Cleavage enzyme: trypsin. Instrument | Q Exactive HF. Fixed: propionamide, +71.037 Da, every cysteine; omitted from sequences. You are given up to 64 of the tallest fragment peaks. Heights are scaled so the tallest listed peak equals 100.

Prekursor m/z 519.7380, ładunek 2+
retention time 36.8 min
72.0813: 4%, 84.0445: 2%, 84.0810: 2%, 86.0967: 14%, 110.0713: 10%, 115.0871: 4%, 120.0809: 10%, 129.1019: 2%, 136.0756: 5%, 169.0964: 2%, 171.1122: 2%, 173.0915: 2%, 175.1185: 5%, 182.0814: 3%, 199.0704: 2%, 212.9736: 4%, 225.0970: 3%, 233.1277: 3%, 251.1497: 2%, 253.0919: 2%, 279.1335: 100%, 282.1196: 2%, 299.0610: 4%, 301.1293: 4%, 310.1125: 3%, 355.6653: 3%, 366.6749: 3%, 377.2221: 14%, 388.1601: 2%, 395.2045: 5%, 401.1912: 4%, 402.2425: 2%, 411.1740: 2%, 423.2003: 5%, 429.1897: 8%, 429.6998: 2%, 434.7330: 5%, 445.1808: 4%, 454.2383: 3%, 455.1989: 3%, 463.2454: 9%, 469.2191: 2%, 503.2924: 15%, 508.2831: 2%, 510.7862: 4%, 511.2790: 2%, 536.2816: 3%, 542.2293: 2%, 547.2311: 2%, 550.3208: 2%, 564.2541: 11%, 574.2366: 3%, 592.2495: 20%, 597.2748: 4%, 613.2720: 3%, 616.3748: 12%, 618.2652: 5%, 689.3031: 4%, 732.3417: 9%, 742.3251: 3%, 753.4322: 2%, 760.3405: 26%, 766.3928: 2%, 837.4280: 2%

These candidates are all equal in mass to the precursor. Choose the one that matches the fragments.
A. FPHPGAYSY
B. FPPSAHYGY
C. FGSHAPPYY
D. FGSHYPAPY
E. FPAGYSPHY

Choose D, FGSHYPAPY. Matched fragment ions of the b and y series: 1 for A, 1 for B, 3 for C, 6 for D and 1 for E.

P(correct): 98%
Assignments: y2 279.1335 | b7 760.3405 | b5 592.2495 | a5 564.2541 | imm(H) 110.0713 | imm(F) 120.0809 | a7 732.3417 | b4 429.1897 | imm(Y) 136.0756 | a4 401.1912 | internal HY 301.1293 | b6 689.3031 | internal GSHY 445.1808 | b7-H2O 742.3251 | y1 182.0814 | internal SH 225.0970 | b5-H2O 574.2366 | b4-H2O 411.1740 | internal GSH 282.1196 | internal SHY 388.1601 | internal HYPA 469.2191 | internal PA 169.0964